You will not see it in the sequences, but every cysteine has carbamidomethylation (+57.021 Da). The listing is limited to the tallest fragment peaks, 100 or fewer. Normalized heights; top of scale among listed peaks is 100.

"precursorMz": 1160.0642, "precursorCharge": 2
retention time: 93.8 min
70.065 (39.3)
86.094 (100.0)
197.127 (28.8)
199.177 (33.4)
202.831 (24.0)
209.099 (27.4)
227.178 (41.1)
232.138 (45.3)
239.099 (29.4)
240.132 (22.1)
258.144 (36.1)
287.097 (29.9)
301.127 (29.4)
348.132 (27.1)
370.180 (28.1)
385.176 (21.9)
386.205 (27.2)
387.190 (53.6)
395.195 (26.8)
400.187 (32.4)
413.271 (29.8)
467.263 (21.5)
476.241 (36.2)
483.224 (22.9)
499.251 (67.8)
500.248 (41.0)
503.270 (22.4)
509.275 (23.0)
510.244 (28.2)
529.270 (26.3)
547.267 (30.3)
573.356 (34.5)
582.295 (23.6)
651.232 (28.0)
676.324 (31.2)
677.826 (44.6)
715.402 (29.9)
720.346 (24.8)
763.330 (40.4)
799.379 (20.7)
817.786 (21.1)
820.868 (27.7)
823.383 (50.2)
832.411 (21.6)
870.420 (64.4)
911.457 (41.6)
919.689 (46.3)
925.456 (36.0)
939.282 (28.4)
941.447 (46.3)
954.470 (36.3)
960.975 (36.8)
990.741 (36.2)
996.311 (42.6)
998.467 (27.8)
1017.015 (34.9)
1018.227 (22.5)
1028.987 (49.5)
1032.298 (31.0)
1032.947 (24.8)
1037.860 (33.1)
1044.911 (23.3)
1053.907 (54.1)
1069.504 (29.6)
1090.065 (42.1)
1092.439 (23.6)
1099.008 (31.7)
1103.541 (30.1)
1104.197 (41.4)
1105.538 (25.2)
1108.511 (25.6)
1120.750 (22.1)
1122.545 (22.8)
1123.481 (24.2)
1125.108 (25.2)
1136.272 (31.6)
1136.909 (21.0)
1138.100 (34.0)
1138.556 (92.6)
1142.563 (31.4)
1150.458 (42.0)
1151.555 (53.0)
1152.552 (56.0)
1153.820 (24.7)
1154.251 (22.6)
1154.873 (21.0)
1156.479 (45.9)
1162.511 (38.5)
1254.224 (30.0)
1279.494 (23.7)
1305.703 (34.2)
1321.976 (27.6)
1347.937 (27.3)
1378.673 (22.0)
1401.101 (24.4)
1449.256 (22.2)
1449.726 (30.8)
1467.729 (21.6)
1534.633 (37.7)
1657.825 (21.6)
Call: [Carbamyl]-GADIVYHAAGATGLGVFEAAEEK
Confidence: 0.60
Annotated peaks: 86.094 imm(L/I), 499.251 b5, 870.420 b8, 1152.552 b12-H2O, 387.190 y3-H2O, 1151.555 precursor-NH3²⁺, 823.383 y7, 941.447 b9, 476.241 y4, 258.144 y2-H2O, 1017.015 y20²⁺, 400.187 b4, 676.324 y6, 1449.726 y15, 547.267 y5, 287.097 b3, 1069.504 b11, 998.467 b10, 529.270 y5-H2O, 1378.673 y14, 1657.825 y17, 799.379 b7

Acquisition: The sample was taken from Haloferax mediterranei ATCC 33500. Conditions of this sample: strain: R-4 (ATCC 33500); material: membrane fraction (detergent micelles); genotype: wild type; treatment: anaerobic with 50 mM nitrate (denitrifying); time: 6 days anaerobic incubation; medium: 20% salt water with 0.5% yeast extract; extract: Triton X-100 solubilised membrane proteins; method: reversed-phase peptide LC, positive ESI QTOF, Auto MS/MS. For digestion, trypsin was used. Fragmentation = CID.